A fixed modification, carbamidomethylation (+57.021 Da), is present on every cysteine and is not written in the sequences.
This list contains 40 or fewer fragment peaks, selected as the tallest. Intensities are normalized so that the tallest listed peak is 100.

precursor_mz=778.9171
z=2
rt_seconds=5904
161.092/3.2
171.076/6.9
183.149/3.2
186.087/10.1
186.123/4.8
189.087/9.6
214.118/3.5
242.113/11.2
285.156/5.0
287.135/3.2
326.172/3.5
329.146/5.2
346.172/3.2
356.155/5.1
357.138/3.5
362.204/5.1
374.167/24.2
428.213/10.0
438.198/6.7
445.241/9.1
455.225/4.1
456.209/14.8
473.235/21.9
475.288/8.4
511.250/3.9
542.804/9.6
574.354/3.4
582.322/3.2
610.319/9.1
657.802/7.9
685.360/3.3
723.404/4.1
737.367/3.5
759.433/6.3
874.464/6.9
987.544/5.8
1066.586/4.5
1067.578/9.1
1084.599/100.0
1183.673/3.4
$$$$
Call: STANVPLDANVLNTK
Match confidence: almost certain, 99%
PTMs: none; Formula: C66H113N19O24; Theoretical neutral mass: 1555.8206 Da; Error: -0.6 ppm; Matched intensity: 87%; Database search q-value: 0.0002; Taxon: Aquifex aeolicus; Precursor neutral mass: 1555.820 Da; Termini: one end was not made by the enzyme; Residues the ladder does not order: S1-T2, A3-N4, A9-N10, N13-K15
Assigned peaks: [(161.092, "a2+"), (171.076, "b2-H2O+"), (186.087, "internal AN"), (186.123, "internal NV-CO"), (189.087, "b2+"), (214.118, "internal NV"), (242.113, "b3-H2O+"), (285.156, "internal ANV"), (287.135, "internal TAN"), (326.172, "internal PLD"), (346.172, "a4+"), (356.155, "b4-H2O+"), (357.138, "b4-NH3+"), (362.204, "y3+"), (374.167, "b4+"), (445.241, "a5+"), (455.225, "b5-H2O+"), (456.209, "b5-NH3+"), (473.235, "b5+"), (475.288, "y4+"), (511.250, "internal PLDAN"), (542.804, "y10++"), (574.354, "y5+"), (610.319, "internal PLDANV"), (759.433, "y7+"), (874.464, "y8+"), (987.544, "y9+"), (1066.586, "y10-H2O+"), (1067.578, "y10-NH3+"), (1084.599, "y10+"), (1183.673, "y11+")]

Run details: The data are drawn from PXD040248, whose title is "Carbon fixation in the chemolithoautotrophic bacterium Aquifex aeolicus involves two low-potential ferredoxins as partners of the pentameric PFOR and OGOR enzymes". The sample was taken from Aquifex aeolicus. Sample conditions: strain: VF5; material: cells; medium: SME mineral medium with thiosulfate under H2/CO2; time: late exponential phase; extract: total protein extract (5% SDS), S-Trap digestion. The sample was digested using trypsin. Fragmentation: HCD; instrument: Q Exactive.